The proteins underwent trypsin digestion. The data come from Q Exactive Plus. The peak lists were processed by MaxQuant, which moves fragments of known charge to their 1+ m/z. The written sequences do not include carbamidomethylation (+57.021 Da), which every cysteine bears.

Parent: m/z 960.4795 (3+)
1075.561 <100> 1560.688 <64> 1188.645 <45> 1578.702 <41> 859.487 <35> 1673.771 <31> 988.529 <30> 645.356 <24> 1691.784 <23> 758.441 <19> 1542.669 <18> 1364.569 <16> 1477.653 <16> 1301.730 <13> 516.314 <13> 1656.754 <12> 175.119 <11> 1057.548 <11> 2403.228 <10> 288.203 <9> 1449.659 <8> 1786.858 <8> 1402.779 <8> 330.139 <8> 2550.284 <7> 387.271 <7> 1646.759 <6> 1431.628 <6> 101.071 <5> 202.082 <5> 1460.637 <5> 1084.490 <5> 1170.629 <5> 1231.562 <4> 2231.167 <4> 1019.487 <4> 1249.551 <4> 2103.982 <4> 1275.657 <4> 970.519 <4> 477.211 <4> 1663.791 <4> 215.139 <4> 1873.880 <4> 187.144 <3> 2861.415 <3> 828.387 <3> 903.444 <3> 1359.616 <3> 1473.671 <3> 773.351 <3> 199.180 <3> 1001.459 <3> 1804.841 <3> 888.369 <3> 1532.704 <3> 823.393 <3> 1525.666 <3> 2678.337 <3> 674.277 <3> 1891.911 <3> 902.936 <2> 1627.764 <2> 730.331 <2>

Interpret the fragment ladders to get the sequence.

Precursor at m/z 960.4795 and 3+, hence neutral mass 2878.417 Da.

y fragments, read from the C-terminus, starting with one water and one proton (19.018):
y1 175.119: +156.101 = R
y2 288.203: +113.084 = L/I
y3 387.271: +99.068 = V
y4 516.314: +129.043 = E
y5 645.356: +129.042 = E
y6 758.441: +113.085 = L/I
y7 859.487: +101.046 = T
y8 988.529: +129.042 = E
y9 1075.561: +87.032 = S
y10 1188.645: +113.084 = L/I
y11 1301.730: +113.085 = L/I
y12 1402.779: +101.049 = T
y 2231.167: +828.388 = residues not identified by this step
y 2403.228: +172.061 = a gap that fits D + G (order open)
y 2550.284: +147.056 = F
y 2678.337: +128.053 = Q
From the final y ion to the full peptide (MH+): 201.09 = a gap that fits N + S (order open)

b series from the N-terminal end, starting value H+ (1.007):
b2 202.082: +201.075 = a gap that fits N + S (order open)
b3 330.139: +128.057 = Q
b4 477.211: +147.072 = F
b 1019.487: +542.276 = residues not identified by this step
b 1249.551: +230.064 = tentatively D + D
b 1364.569: +115.018 = D
b 1477.653: +113.084 = L/I
b 1578.702: +101.049 = T
b 1691.784: +113.082 = L/I
b 1891.911: +200.127 = a gap that fits L/I + S, or T + V (order open)

The complement of y 2231.167 lies 370.22 from b 1019.487: residues not identified by this step

From these steps alone: [201.075 Da]QF[172.061 Da][370.22 Da][230.064 Da]DLTLLSETLEEVLR. I and L are not distinguished.

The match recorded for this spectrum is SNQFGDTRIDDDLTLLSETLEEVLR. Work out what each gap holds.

SN accounts for the 201.075 gap (calc. 201.075).
GD accounts for the 172.061 gap (calc. 172.048).
TRI accounts for the 370.22 gap (calc. 370.233).
DD accounts for the 230.064 gap (calc. 230.054).
The whole peptide comes to 2878.420 Da, against 2878.417 measured.

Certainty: 99%
Fragment assignments:
175.119	y1
288.203	y2
387.271	y3
516.314	y4
645.356	y5
758.441	y6
859.487	y7
988.529	y8
1075.561	y9
1188.645	y10
1301.730	y11
1402.779	y12
2231.167	y19
2403.228	y21
2550.284	y22
1275.657	y22 2+
2678.337	y23
202.082	b2
330.139	b3
477.211	b4
1019.487	b9
1249.551	b11
1364.569	b12
1477.653	b13
1578.702	b14
1691.784	b15
902.936	b16 2+
1891.911	b17
970.519	y8-H2O
1057.548	y9-H2O
1170.629	y10-H2O
674.277	b12-NH3 2+
1460.637	b13-NH3
730.331	b13-H2O 2+
1560.688	b14-H2O
1673.771	b15-H2O
1786.858	b16-H2O
1873.880	b17-H2O
2103.982	b19-H2O
1449.659	a13
1663.791	a15
187.144	int(LT-CO)
215.139	int(LT)
101.071	Imm-Q
903.444	b16 2+ 13C